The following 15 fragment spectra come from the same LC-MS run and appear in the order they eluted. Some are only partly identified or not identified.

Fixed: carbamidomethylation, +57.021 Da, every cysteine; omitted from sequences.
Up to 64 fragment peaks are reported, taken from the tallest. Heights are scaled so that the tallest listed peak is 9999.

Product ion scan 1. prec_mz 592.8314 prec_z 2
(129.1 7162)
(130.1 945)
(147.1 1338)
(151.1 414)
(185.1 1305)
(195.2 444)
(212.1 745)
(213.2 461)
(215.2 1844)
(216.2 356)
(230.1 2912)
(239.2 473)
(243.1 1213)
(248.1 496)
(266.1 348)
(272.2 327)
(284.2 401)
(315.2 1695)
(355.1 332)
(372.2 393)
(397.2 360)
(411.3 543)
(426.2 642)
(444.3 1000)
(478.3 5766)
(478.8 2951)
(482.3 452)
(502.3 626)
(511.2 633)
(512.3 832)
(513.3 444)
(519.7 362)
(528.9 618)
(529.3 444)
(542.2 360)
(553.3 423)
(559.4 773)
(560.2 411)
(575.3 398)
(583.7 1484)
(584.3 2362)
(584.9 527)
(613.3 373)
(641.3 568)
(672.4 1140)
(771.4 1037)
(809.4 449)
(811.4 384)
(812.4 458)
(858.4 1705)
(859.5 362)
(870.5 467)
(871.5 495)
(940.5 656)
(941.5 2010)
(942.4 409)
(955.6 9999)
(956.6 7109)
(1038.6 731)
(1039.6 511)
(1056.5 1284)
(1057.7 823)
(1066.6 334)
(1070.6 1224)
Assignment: KTPSVIDEPAK [secure]
Explained intensity: 63% | From protein: A-type ATP synthase subunit I (Nmar_1693, A9A2R2) | Protein positions: 104-114 | Organism: Nitrosopumilus maritimus
Interpreted peaks:
147.1 → y1
315.2 → y3
444.3 → y4
559.4 → y5
672.4 → y6
771.4 → y7
858.4 → y8
955.6 → y9
478.3 → y9(2+)
1056.5 → y10
528.9 → y10(2+)
230.1 → b2
513.3 → b5
870.5 → b8
129.1 → y1-H2O
426.2 → y4-H2O
542.2 → y5-NH3
212.1 → b2-H2O
397.2 → b4-NH3
583.7 → prec-H2O(2+)
859.5 → y8 iso1
956.6 → y9 iso1
1057.7 → y10 iso1

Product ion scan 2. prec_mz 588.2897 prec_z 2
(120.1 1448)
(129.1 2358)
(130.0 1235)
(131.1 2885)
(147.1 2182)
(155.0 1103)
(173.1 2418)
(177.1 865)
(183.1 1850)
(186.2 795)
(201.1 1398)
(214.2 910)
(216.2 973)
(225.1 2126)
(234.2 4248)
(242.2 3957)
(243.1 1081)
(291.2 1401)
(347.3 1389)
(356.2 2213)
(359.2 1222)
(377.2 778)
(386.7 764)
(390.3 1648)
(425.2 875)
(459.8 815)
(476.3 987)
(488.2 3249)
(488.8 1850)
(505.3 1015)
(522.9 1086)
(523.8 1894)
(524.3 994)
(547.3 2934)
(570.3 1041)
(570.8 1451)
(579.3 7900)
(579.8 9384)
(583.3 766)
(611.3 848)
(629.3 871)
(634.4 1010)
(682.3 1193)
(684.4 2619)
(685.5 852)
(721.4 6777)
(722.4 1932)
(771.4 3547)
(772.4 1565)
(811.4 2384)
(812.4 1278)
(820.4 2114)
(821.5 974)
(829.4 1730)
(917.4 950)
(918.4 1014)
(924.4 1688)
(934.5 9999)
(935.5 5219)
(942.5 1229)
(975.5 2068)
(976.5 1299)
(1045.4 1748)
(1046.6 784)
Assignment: EAGFSHAEISK [secure]
Explained intensity: 46% | From protein: Small ribosomal subunit protein uS3 (rps3, A9A5I9) | Protein positions: 27-37 | Organism: Nitrosopumilus maritimus
Interpreted peaks:
147.1 → y1
234.2 → y2
347.3 → y3
476.3 → y4
547.3 → y5
684.4 → y6
771.4 → y7
386.7 → y7(2+)
918.4 → y8
459.8 → y8(2+)
975.5 → y9
488.2 → y9(2+)
523.8 → y10(2+)
201.1 → b2
629.3 → b6
829.4 → b8
942.5 → b9
129.1 → y1-H2O
216.2 → y2-H2O
183.1 → b2-H2O
611.3 → b6-H2O
682.3 → b7-H2O
811.4 → b8-H2O
924.4 → b9-H2O
173.1 → a2
377.2 → a4
579.3 → prec-H2O(2+)
120.1 → F immonium
685.5 → y6 iso1
772.4 → y7 iso1
812.4 → b8-H2O iso1
976.5 → y9 iso1

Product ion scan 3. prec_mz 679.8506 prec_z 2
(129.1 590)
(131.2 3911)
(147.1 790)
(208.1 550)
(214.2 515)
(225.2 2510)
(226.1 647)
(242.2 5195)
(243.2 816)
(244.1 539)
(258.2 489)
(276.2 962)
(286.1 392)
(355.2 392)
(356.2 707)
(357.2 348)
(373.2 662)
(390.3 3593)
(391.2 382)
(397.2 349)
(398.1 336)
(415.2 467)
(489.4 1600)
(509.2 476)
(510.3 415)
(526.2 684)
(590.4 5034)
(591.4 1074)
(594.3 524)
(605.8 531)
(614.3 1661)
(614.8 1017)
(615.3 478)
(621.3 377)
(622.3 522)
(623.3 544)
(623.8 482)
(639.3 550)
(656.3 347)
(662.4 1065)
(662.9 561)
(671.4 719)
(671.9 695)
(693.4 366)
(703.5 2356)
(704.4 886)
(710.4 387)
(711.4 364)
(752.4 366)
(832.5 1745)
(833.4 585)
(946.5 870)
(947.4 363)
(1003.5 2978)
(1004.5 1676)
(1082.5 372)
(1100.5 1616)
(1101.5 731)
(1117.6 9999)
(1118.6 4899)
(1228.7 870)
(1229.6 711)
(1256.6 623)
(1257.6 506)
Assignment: LQNGNEITVNEK [secure]
Explained intensity: 75% | From protein: Ribonuclease Z (rnz, A9A3X2) | Protein positions: 174-185 | Organism: Nitrosopumilus maritimus
Interpreted peaks:
147.1 → y1
276.2 → y2
390.3 → y3
489.4 → y4
590.4 → y5
703.5 → y6
832.5 → y7
946.5 → y8
1003.5 → y9
1117.6 → y10
623.3 → y11(2+)
242.2 → b2
356.2 → b3
656.3 → b6
129.1 → y1-H2O
258.2 → y2-H2O
373.2 → y3-NH3
1100.5 → y10-NH3
1228.7 → y11-NH3
614.3 → y11-H2O(2+)
225.2 → b2-NH3
509.2 → b5-H2O
639.3 → b6-NH3
752.4 → b7-NH3
214.2 → a2
391.2 → y3 iso1
591.4 → y5 iso1
704.4 → y6 iso1
833.4 → y7 iso1
947.4 → y8 iso1
1004.5 → y9 iso1
1101.5 → y10-NH3 iso1
1118.6 → y10 iso1
1229.6 → y11-NH3 iso1

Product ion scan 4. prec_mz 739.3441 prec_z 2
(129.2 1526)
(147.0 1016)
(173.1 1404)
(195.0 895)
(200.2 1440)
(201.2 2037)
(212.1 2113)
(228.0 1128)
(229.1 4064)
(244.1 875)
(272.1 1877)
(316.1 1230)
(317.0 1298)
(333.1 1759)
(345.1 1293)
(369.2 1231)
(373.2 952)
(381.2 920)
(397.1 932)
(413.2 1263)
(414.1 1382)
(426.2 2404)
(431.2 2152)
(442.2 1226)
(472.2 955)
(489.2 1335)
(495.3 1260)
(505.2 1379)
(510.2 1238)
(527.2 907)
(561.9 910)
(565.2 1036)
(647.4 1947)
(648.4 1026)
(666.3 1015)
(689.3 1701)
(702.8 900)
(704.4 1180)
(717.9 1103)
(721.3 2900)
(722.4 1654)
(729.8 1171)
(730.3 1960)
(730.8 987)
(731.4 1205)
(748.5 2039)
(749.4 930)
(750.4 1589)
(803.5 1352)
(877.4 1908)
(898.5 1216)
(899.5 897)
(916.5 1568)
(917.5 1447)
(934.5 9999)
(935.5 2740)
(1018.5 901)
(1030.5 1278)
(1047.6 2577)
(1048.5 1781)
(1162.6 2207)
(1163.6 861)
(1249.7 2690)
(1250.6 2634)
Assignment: NNSDLGETNSLDAK [secure]
Explained intensity: 53% | From protein: DSBA oxidoreductase (Nmar_1670, A9A1Q1) | Protein positions: 35-48 | Organism: Nitrosopumilus maritimus
Interpreted peaks:
147.0 → y1
333.1 → y3
647.4 → y6
748.5 → y7
877.4 → y8
934.5 → y9
1047.6 → y10
1162.6 → y11
1249.7 → y12
229.1 → b2
316.1 → b3
431.2 → b4
129.2 → y1-H2O
200.2 → y2-H2O
1030.5 → y10-NH3
212.1 → b2-NH3
413.2 → b4-H2O
414.1 → b4-NH3
527.2 → b5-NH3
201.2 → a2 or y2-NH3
648.4 → y6 iso1
749.4 → y7 iso1
935.5 → y9 iso1
1048.5 → y10 iso1
1163.6 → y11 iso1
1250.6 → y12 iso1

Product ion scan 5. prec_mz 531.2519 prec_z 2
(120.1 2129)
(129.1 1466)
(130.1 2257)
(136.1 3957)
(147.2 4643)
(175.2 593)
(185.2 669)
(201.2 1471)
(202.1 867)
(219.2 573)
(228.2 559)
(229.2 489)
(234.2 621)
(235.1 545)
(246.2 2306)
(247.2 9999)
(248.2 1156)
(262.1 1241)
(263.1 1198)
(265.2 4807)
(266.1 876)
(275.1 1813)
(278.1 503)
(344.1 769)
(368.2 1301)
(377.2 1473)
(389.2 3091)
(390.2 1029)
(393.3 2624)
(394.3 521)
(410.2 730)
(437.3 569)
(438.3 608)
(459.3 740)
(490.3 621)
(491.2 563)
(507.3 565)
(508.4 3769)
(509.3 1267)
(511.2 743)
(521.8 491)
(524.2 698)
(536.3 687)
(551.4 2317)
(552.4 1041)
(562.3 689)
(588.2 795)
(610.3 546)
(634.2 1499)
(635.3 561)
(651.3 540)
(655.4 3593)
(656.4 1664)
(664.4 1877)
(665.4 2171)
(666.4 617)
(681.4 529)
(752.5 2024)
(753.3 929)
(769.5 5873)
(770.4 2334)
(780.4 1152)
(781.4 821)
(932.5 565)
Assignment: EYNFDFVK [secure]
Explained intensity: 54% | From protein: Probable deoxyhypusine synthase 2 (Nmar_0928, A9A2B3) | Protein positions: 213-220 | Organism: Nitrosopumilus maritimus
Interpreted peaks:
147.2 → y1
246.2 → y2
393.3 → y3
508.4 → y4
655.4 → y5
769.5 → y6
932.5 → y7
129.1 → y1-H2O
130.1 → y1-NH3
228.2 → y2-H2O
490.3 → y4-H2O
752.5 → y6-NH3
275.1 → b2-H2O
389.2 → b3-H2O
536.3 → b4-H2O
651.3 → b5-H2O
265.2 → a2
120.1 → F immonium
136.1 → Y immonium
394.3 → y3 iso1
509.3 → y4 iso1
656.4 → y5 iso1
753.3 → y6-NH3 iso1
770.4 → y6 iso1

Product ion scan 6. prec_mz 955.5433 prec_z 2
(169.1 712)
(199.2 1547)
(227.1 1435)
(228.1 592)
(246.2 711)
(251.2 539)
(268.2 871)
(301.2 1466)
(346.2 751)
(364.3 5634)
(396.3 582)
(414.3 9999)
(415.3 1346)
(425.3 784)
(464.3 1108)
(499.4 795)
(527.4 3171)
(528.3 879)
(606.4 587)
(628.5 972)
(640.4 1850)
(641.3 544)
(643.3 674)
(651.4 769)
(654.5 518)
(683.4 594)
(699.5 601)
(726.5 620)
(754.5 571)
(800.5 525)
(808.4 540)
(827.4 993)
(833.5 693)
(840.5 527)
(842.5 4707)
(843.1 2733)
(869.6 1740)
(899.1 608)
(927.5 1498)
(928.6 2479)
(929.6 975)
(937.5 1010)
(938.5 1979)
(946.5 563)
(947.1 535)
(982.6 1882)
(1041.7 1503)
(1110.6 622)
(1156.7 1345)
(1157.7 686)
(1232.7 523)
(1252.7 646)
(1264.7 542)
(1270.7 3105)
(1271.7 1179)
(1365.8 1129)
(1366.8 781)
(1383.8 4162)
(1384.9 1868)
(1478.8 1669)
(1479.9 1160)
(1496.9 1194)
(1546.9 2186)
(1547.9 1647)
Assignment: IIHYLNDIGATATIPAVK [secure]
Explained intensity: 75% | From protein: Ferritin Dps family protein (Nmar_0573, A9A256) | Protein positions: 58-75 | Organism: Nitrosopumilus maritimus
Interpreted peaks:
246.2 → y2
414.3 → y4
628.5 → y6
699.5 → y7
800.5 → y8
928.6 → y10
1041.7 → y11
1156.7 → y12
1270.7 → y13
1383.8 → y14
1546.9 → y15
842.5 → y16(2+)
899.1 → y17(2+)
227.1 → b2
364.3 → b3
640.4 → b5
754.5 → b6
869.6 → b7
982.6 → b8
1110.6 → b10
606.4 → b11(2+)
1496.9 → b14
396.3 → y4-H2O
1252.7 → y13-H2O
346.2 → b3-H2O
1264.7 → b12-H2O
1478.8 → b14-H2O
199.2 → a2
499.4 → a4
726.5 → a6
527.4 → y5 or b4
1365.8 → b13-H2O or y14-H2O
946.5 → prec-H2O(2+)
415.3 → y4 iso1
641.3 → b5 iso1
929.6 → y10 iso1
1157.7 → y12 iso1
1271.7 → y13 iso1
1384.9 → y14 iso1
1547.9 → y15 iso1

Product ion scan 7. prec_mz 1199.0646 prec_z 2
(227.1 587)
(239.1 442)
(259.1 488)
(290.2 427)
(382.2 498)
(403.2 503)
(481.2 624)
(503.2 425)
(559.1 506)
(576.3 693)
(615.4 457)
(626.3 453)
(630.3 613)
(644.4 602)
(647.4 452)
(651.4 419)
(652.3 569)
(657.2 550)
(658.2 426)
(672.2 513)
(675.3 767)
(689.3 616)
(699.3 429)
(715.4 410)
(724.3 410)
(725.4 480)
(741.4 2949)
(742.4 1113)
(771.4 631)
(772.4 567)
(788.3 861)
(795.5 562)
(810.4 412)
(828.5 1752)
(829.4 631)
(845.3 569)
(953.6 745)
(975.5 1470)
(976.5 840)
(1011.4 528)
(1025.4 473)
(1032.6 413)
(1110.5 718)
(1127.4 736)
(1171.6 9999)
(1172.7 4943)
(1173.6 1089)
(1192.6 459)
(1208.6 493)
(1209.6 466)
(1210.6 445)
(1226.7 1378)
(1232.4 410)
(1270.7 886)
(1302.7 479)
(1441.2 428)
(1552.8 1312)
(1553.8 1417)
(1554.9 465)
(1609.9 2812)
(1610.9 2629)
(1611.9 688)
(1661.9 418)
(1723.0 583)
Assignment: VDGNCEIGPNAVPVFSPYGYNK [probable]
Explained intensity: 70% | From protein: FAD dependent oxidoreductase (Nmar_0409, A9A5A6) | Protein positions: 269-290 | Organism: Nitrosopumilus maritimus
Interpreted peaks:
481.2 → y4
644.4 → y5
741.4 → y6
828.5 → y7
975.5 → y8
1171.6 → y10
1270.7 → y11
1552.8 → y14
1609.9 → y15
1723.0 → y16
675.3 → b6
788.3 → b7
845.3 → b8
1127.4 → b11
1226.7 → b12
626.3 → y5-H2O
724.3 → y6-NH3
810.4 → y7-H2O
657.2 → b6-H2O
771.4 → b7-NH3
1110.5 → b11-NH3
1208.6 → b12-H2O
647.4 → a6
742.4 → y6 iso1
829.4 → y7 iso1
976.5 → y8 iso1
1172.7 → y10 iso1
1553.8 → y14 iso1
1610.9 → y15 iso1

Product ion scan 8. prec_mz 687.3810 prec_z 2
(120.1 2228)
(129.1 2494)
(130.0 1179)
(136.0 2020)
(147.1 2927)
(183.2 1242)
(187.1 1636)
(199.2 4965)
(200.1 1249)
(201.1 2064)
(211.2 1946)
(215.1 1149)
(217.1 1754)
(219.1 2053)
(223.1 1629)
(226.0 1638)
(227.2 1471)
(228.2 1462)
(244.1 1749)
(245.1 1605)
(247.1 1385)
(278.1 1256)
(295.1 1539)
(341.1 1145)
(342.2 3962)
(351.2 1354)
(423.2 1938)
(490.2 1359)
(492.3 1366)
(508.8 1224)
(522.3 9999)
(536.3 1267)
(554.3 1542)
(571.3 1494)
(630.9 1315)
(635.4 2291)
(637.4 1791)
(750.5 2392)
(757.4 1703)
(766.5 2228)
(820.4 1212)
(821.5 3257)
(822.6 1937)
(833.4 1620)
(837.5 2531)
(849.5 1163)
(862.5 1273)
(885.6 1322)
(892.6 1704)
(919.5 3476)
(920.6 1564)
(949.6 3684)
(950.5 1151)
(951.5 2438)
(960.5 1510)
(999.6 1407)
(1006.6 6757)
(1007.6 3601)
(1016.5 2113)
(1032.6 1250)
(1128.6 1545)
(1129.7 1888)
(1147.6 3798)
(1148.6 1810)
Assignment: IPFPLAM(ox)DNLVK [probable]
Explained intensity: 20% | From protein: Alkyl hydroperoxide reductase/ Thiol specific antioxidant/ Mal allergen (Nmar_1252, A9A1G9) | Protein positions: 118-129 | Organism: Nitrosopumilus maritimus
Interpreted peaks:
147.1 → y1
919.5 → y8
1016.5 → y9
508.8 → y9(2+)
630.9 → y11(2+)
211.2 → b2
1128.6 → b10
129.1 → y1-H2O
342.2 → y3-NH3
571.3 → y5-NH3
183.2 → a2
120.1 → F immonium
920.6 → y8 iso1

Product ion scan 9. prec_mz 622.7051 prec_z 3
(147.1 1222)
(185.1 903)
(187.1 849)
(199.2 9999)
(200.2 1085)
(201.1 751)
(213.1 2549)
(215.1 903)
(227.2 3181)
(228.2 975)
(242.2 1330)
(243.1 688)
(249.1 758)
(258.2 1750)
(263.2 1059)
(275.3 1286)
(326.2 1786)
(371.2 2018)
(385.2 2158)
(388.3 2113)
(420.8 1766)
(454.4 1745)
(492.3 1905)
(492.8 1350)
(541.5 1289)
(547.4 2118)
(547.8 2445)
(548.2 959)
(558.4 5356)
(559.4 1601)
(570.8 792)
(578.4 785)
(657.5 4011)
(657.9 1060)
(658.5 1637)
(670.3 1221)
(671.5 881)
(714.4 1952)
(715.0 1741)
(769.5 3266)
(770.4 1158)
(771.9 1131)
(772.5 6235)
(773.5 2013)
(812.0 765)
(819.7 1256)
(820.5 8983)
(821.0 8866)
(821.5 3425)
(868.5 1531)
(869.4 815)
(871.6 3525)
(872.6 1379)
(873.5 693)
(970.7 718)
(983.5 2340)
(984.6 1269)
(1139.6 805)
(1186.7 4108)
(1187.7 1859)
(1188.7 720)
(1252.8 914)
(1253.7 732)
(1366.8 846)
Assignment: LLPDLKSEVVDVGIIQK [secure]
Explained intensity: 52% | From protein: Small ribosomal subunit protein uS5 (Nmar_0399, A9A596) | Protein positions: 83-99 | Organism: Nitrosopumilus maritimus
Interpreted peaks:
147.1 → y1
275.3 → y2
388.3 → y3
558.4 → y5
657.5 → y6
772.5 → y7
871.6 → y8
970.7 → y9
1186.7 → y11
657.9 → y12(2+)
714.4 → y13(2+)
771.9 → y14(2+)
820.5 → y15(2+)
227.2 → b2
258.2 → y2-NH3
371.2 → y3-NH3
199.2 → a2
547.8 → b10(2+) or y15(3+)
559.4 → y5 iso1
773.5 → y7 iso1
872.6 → y8 iso1
1187.7 → y11 iso1

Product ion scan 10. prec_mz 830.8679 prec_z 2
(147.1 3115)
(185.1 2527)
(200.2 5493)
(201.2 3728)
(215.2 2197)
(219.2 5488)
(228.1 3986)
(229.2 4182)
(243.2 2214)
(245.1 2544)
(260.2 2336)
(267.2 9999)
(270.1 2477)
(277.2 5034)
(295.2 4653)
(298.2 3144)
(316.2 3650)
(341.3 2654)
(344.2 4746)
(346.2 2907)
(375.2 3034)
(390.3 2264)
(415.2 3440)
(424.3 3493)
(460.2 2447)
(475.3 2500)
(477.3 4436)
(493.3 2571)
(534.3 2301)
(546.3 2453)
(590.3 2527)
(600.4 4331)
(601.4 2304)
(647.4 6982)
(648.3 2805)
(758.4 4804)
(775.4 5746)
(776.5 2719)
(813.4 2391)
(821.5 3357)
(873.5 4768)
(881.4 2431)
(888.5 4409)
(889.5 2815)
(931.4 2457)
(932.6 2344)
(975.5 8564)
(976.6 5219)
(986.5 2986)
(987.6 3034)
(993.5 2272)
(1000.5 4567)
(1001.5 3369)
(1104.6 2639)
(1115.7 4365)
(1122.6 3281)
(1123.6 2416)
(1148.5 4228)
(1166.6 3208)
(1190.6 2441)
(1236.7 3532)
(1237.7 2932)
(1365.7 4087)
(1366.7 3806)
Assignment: VEDAFTSAEDTFEIS [probable]
Explained intensity: 15% | From protein: Biofilm-associated protein (Nmar_1399, A9A3N3) | Protein positions: 708-722 | Organism: Nitrosopumilus maritimus
Interpreted peaks:
219.2 → y2
229.2 → b2
344.2 → b3
415.2 → b4
821.5 → b8
1166.6 → b11
1148.5 → b11-H2O
316.2 → a3
534.3 → a5

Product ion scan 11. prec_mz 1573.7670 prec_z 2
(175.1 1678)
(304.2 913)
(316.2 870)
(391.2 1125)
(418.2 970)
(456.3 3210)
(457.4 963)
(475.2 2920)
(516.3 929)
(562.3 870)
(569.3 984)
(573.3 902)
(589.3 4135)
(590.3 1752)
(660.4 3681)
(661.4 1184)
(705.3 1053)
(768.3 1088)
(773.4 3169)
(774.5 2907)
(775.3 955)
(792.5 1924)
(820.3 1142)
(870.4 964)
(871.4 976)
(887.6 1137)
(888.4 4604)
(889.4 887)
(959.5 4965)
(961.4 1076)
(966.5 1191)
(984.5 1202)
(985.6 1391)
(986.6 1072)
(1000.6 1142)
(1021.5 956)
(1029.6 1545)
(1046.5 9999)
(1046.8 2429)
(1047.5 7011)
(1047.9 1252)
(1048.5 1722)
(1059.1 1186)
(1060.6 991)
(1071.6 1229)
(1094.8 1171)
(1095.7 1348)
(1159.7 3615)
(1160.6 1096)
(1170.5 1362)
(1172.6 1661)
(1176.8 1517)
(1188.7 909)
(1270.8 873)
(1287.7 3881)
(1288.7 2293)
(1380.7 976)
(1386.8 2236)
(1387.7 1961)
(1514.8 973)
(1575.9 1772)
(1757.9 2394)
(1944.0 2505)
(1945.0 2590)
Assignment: EVVIGAIVEHIDSAGVHSGDAMMCIPPWR [uncertain]; else GDFLEISGTGDPNSAVTAEITSPDGEIINAR [outside chance]
Interpreted peaks for the first candidate:
175.1 → y1
959.5 → y7
569.3 → b6
1094.8 → b22(2+)
1029.6 → b10-H2O
1287.7 → b25-H2O(2+)

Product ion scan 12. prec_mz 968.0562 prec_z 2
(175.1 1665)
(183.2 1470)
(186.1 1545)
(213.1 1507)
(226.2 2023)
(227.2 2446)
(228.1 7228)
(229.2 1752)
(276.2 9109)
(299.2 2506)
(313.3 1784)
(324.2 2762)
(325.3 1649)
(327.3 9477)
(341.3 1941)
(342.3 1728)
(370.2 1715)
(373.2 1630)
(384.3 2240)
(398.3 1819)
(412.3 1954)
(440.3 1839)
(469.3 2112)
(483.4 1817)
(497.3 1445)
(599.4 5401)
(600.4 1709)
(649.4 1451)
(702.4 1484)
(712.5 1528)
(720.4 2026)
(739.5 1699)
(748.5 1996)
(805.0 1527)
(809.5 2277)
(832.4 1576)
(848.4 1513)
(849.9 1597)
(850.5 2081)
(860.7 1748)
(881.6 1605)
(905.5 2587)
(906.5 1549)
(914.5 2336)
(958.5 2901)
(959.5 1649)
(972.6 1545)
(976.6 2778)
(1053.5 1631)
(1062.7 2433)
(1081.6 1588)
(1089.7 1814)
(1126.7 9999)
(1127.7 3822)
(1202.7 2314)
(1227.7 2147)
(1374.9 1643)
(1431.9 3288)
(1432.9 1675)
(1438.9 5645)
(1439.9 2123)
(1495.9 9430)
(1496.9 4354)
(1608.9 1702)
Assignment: GAVVIGPNTPGIM(ox)IPELIK [secure]
Explained intensity: 49% | From protein: Succinate--CoA ligase [ADP-forming] subunit alpha (sucD, A9A4P2) | Protein positions: 128-146 | Organism: Nitrosopumilus maritimus
Interpreted peaks:
373.2 → y3
599.4 → y5
712.5 → y6
972.6 → y8
1126.7 → y10
1227.7 → y11
1438.9 → y13
1495.9 → y14
748.5 → y14(2+)
1608.9 → y15
805.0 → y15(2+)
228.1 → b3
327.3 → b4
440.3 → b5
497.3 → b6
809.5 → b9
299.2 → a4
412.3 → a5
469.3 → a6
600.4 → y5 iso1
1127.7 → y10 iso1
1439.9 → y13 iso1
1496.9 → y14 iso1

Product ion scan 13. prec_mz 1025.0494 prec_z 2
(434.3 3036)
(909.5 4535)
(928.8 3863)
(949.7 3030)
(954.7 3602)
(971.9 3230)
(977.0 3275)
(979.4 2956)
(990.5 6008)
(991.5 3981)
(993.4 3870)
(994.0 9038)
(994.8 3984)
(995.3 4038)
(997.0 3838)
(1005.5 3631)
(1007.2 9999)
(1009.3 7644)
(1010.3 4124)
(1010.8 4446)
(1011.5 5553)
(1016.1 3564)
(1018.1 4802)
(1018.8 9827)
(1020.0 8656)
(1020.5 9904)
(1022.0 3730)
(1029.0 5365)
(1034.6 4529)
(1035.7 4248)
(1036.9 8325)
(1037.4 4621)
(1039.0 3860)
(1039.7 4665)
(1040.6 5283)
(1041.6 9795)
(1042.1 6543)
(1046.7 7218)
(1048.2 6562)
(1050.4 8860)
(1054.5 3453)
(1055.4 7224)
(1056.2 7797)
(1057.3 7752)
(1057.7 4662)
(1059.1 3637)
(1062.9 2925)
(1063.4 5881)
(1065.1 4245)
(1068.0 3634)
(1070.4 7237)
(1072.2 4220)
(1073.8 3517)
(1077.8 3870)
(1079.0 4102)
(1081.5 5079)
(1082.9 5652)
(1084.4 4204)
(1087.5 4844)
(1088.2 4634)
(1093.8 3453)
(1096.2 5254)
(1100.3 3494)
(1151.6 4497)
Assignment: AGAVSDAIKDIVGGFTITEGK [uncertain]
Interpreted peaks:
434.3 → y4
909.5 → y9
1041.6 → b11
1016.1 → prec-H2O(2+)

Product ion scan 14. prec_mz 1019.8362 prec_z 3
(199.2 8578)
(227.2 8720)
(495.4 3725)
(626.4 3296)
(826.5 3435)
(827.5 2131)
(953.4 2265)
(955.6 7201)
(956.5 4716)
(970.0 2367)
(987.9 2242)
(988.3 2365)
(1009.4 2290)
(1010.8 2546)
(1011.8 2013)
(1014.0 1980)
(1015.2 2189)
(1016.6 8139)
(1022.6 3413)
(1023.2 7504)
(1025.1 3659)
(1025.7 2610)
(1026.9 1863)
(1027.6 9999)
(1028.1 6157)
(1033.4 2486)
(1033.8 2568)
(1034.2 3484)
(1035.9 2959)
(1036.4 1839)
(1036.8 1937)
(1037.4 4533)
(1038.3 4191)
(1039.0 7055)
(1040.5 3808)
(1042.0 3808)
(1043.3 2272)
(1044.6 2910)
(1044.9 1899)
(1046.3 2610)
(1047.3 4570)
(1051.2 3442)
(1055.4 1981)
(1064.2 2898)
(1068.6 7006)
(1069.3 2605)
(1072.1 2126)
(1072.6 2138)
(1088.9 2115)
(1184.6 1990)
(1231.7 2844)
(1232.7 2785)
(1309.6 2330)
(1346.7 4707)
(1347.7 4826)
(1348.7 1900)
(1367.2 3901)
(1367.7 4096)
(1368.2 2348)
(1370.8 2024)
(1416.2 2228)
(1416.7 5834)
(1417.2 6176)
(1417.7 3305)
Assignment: LLVDSYSVDHLQGANVDYIESLMGSGFK [probable]
Explained intensity: 32% | From protein: Iron-sulfur cluster assembly accessory protein (Nmar_1303, A9A2G0) | Protein positions: 70-97 | Organism: Nitrosopumilus maritimus
Interpreted peaks:
495.4 → y5
626.4 → y6
826.5 → y8
955.6 → y9
1068.6 → y10
1231.7 → y11
1346.7 → y12
1033.8 → y19(2+)
1416.2 → y26(2+)
227.2 → b2
1370.8 → b12
1043.3 → b19-H2O(2+)
199.2 → a2
1014.0 → prec-H2O(3+)
827.5 → y8 iso1
956.5 → y9 iso1
1232.7 → y11 iso1
1347.7 → y12 iso1

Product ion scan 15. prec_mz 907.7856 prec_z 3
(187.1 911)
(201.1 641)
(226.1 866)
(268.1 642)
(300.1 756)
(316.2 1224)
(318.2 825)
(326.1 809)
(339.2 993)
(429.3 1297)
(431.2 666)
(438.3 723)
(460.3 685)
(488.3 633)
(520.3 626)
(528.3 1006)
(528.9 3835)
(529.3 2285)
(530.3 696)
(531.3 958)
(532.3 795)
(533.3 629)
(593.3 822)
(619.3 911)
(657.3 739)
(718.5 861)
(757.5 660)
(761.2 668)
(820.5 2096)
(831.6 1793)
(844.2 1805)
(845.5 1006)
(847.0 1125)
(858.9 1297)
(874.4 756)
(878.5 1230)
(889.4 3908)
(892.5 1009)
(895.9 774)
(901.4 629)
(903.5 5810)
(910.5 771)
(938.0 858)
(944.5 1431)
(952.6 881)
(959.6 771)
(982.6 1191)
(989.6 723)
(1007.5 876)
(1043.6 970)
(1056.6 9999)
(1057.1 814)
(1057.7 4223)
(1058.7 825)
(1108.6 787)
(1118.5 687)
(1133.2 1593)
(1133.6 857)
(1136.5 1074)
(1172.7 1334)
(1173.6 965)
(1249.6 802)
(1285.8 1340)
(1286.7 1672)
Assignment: SETFQGEIDEIDTSIPQLVTEIEK [probable]
Explained intensity: 33% | From protein: Exonuclease SbcC (Nmar_0714, A9A4C1) | Protein positions: 388-411 | Organism: Nitrosopumilus maritimus
Interpreted peaks:
619.3 → y5
718.5 → y6
831.6 → y7
959.6 → y8
1056.6 → y9
528.9 → y9(2+)
318.2 → b3
593.3 → b5
892.5 → b8
1007.5 → b9
1136.5 → b10
1249.6 → b11
300.1 → b3-H2O
761.2 → b7-H2O
874.4 → b8-H2O
989.6 → b9-H2O
1118.5 → b10-H2O
1108.6 → a10

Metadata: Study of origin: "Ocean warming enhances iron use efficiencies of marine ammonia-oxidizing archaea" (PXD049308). Sampled organism(s): Nitrosopumilus maritimus SCM1. Sample details: strain: SCM1; material: whole cells; medium: trace metal clean medium with 1 mM ammonia. Protease used: trypsin. Instrument for these spectra: Orbitrap Fusion. MS2 resolution: low (0.5 m/z tolerance).